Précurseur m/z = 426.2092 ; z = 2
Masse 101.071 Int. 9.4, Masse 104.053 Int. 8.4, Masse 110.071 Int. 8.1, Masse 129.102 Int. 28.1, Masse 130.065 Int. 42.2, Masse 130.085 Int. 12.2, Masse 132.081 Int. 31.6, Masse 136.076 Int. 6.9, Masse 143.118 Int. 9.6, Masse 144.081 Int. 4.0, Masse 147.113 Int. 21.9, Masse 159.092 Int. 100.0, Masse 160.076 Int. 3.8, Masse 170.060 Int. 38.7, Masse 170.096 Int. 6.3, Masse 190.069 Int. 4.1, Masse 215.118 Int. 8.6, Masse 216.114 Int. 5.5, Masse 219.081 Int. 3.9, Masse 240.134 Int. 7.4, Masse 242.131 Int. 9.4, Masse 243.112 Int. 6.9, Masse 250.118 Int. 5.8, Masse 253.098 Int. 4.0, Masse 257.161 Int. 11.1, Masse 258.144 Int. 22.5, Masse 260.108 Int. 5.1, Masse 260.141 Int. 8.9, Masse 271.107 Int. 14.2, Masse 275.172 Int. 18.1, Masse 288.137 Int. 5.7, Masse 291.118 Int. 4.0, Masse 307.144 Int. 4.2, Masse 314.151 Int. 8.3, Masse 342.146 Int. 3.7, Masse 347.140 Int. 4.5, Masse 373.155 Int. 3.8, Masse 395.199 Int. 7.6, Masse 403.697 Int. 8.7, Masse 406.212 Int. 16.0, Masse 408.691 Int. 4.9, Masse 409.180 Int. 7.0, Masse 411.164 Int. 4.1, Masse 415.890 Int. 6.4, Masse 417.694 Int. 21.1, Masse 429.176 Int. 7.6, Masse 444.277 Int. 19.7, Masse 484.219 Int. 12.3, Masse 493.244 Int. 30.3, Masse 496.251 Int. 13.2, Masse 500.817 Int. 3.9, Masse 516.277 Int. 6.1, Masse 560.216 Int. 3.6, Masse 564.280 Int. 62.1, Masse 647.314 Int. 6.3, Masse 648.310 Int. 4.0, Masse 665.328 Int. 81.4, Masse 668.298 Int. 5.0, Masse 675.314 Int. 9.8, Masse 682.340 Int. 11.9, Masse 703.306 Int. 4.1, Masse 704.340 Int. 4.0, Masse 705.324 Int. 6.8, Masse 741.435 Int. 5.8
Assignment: WTASMQK - 0.99
Molecular formula: C37H58N10O11S
Share of listed intensity explained: 55%
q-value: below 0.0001
Species: Akkermansia muciniphila
Assignments:
Masse 101.071 Int. 9.4 immonium Q, Masse 104.053 Int. 8.4 immonium M, Masse 110.071 Int. 8.1 unknown, Masse 129.102 Int. 28.1 y1-H2O, Masse 130.065 Int. 42.2 unknown, Masse 130.085 Int. 12.2 y1-NH3, Masse 132.081 Int. 31.6 unknown, Masse 136.076 Int. 6.9 unknown, Masse 143.118 Int. 9.6 unknown, Masse 144.081 Int. 4.0 unknown, Masse 147.113 Int. 21.9 y1, Masse 159.092 Int. 100.0 immonium W, Masse 160.076 Int. 3.8 unknown, Masse 170.060 Int. 38.7 unknown, Masse 170.096 Int. 6.3 unknown, Masse 190.069 Int. 4.1 unknown, Masse 215.118 Int. 8.6 unknown, Masse 216.114 Int. 5.5 unknown, Masse 219.081 Int. 3.9 SM internal, Masse 240.134 Int. 7.4 unknown, Masse 242.131 Int. 9.4 unknown, Masse 243.112 Int. 6.9 unknown, Masse 250.118 Int. 5.8 unknown, Masse 253.098 Int. 4.0 unknown, Masse 257.161 Int. 11.1 y2-H2O, Masse 258.144 Int. 22.5 y2-NH3, Masse 260.108 Int. 5.1 MQ internal, Masse 260.141 Int. 8.9 a2, Masse 271.107 Int. 14.2 unknown, Masse 275.172 Int. 18.1 y2, Masse 288.137 Int. 5.7 b2, Masse 291.118 Int. 4.0 unknown, Masse 307.144 Int. 4.2 unknown, Masse 314.151 Int. 8.3 unknown, Masse 342.146 Int. 3.7 unknown, Masse 347.140 Int. 4.5 SMQ internal, Masse 373.155 Int. 3.8 unknown, Masse 395.199 Int. 7.6 unknown, Masse 403.697 Int. 8.7 unknown, Masse 406.212 Int. 16.0 y3, Masse 408.691 Int. 4.9 unknown, Masse 409.180 Int. 7.0 unknown, Masse 411.164 Int. 4.1 unknown, Masse 415.890 Int. 6.4 unknown, Masse 417.694 Int. 21.1 parent-NH3++, Masse 429.176 Int. 7.6 unknown, Masse 444.277 Int. 19.7 unknown, Masse 484.219 Int. 12.3 unknown, Masse 493.244 Int. 30.3 y4, Masse 496.251 Int. 13.2 unknown, Masse 500.817 Int. 3.9 unknown, Masse 516.277 Int. 6.1 unknown, Masse 560.216 Int. 3.6 unknown, Masse 564.280 Int. 62.1 y5, Masse 647.314 Int. 6.3 y6-H2O, Masse 648.310 Int. 4.0 unknown, Masse 665.328 Int. 81.4 y6, Masse 668.298 Int. 5.0 unknown, Masse 675.314 Int. 9.8 unknown, Masse 682.340 Int. 11.9 unknown, Masse 703.306 Int. 4.1 unknown, Masse 704.340 Int. 4.0 unknown, Masse 705.324 Int. 6.8 unknown, Masse 741.435 Int. 5.8 unknown

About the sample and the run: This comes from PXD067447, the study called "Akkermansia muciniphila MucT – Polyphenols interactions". Taxonomy: Akkermansia muciniphila ATCC BAA-835. Conditions of this sample: strain: MucT (ATCC BAA-835); material: cells; medium: basal medium; treatment: vehicle control; time: 12 h. enzyme=trypsin. For these measurements the instrument was Orbitrap Exploris 480 and fragmentation was done by HCD.